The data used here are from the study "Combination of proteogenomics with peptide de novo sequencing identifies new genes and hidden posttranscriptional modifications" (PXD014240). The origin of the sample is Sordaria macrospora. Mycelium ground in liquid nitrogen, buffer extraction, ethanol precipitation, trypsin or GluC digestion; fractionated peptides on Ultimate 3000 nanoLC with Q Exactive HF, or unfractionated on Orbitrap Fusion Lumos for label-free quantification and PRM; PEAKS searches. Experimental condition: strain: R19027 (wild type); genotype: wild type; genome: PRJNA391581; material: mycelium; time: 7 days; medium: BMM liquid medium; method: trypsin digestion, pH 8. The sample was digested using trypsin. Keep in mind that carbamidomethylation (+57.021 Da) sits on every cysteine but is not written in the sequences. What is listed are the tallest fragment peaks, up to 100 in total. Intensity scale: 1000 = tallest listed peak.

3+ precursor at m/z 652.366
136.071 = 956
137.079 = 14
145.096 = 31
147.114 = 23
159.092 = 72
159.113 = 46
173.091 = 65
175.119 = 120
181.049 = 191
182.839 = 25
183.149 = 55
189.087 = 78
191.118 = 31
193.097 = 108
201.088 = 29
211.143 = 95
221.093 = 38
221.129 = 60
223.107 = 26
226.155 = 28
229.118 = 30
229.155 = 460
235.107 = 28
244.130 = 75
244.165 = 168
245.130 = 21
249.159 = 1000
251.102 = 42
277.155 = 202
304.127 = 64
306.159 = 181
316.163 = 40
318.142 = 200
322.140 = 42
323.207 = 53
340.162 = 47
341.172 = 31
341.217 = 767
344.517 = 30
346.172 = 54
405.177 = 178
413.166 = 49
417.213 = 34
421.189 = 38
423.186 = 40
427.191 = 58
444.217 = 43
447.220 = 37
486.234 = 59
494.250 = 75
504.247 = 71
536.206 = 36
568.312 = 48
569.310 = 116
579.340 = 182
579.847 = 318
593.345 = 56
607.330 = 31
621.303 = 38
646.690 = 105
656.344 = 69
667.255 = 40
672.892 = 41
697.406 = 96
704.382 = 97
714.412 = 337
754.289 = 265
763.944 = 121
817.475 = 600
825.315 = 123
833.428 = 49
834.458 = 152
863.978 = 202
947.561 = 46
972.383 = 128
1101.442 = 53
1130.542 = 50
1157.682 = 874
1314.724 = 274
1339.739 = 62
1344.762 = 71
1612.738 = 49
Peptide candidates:
1. LYSTFSVPLIHGWLPPK - 0.99
Mods: none
Chemical formula: C97H143N21O22
Bonds covered: 8 of 16
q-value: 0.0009
Protein match: MINDY deubiquitinase domain-containing protein (SMACR_04097, A0A8S8ZK77)
Protein positions: 575-591
Species: Sordaria macrospora
Assigned peaks: 147.114 is y1+ | 159.092 is immonium W | 226.155 is y2-H2O+ | 244.165 is y2+ | 249.159 is a2+ | 277.155 is b2+ | 323.207 is y3-H2O+ | 341.217 is y3+ | 346.172 is b3-H2O+ | 423.186 is STFS internal | 447.220 is b4-H2O+ | 494.250 is IHGW internal | 579.340 is y10++ | 646.690 is parent-NH3+++ | 697.406 is y6+ | 704.382 is PLIHGW internal | 834.458 is y7+ | 947.561 is y8+ | 1157.682 is y10+
Further peaks fit a co-eluting peptide: GYTVASYIEFASMDDMR (3+), giving 175.119 is y1+ | 221.093 is b2+ | 306.159 is y2+ | 322.140 is b3+ | 421.189 is y3+ | 667.255 is y5+ | 754.289 is y6+